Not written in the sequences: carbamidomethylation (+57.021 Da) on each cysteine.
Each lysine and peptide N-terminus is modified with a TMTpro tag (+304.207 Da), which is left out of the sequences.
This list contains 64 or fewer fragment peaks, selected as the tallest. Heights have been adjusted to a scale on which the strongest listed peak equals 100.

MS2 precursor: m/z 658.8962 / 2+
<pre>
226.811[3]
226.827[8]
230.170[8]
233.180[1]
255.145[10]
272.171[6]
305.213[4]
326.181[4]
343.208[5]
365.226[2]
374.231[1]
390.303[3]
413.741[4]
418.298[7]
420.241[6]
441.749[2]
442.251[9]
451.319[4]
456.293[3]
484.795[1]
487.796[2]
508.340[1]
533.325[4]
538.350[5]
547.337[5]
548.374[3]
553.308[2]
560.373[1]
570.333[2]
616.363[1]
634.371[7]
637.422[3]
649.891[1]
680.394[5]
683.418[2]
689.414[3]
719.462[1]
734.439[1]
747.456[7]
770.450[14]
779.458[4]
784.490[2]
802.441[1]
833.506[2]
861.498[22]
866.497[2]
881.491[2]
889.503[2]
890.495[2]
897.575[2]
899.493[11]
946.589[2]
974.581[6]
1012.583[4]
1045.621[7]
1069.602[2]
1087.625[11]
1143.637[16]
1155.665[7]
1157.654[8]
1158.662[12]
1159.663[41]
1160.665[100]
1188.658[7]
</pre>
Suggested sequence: LESLNIAPR
Match confidence: 99%
Mods: only the fixed ones | Molecular formula: C52[13C]7H102N14[15N]2O17 | Theoretical neutral mass: 1315.7784 Da | Share of listed intensity explained: 31% | Bonds covered: 7 of 8 | Source protein: Ribonucleoside-diphosphate reductase subunit beta (nrdB, Q6MLM4) | Neutral mass: 1315.778 Da | Order not shown by the fragments: P8-R9
What each peak is: 272.171 (y2) | 343.208 (y3) | 456.293 (y4) | 570.333 (y5) | 683.418 (y6) | 770.450 (y7) | 899.493 (y8) | 418.298 (b1) | 547.337 (b2) | 634.371 (b3) | 747.456 (b4) | 861.498 (b5) | 974.581 (b6) | 1045.621 (b7) | 255.145 (y2-NH3) | 326.181 (y3-NH3) | 553.308 (y5-NH3) | 616.363 (b3-H2O) | 390.303 (a1) | 719.462 (a4) | 833.506 (a5) | 946.589 (a6) | 649.891 (prec-H2O++) | 305.213 (tag ion)

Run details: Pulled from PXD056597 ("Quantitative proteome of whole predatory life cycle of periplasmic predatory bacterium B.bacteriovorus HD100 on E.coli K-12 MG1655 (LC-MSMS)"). The sample was prepared from Bdellovibrio bacteriovorus HD100. Conditions of this sample: strain: HD100 and K-12 MG1655; material: cell pellet; genotype: wild type; medium: Ca/HEPES buffer. Digestion: trypsin. For these measurements the instrument was Orbitrap Fusion Lumos.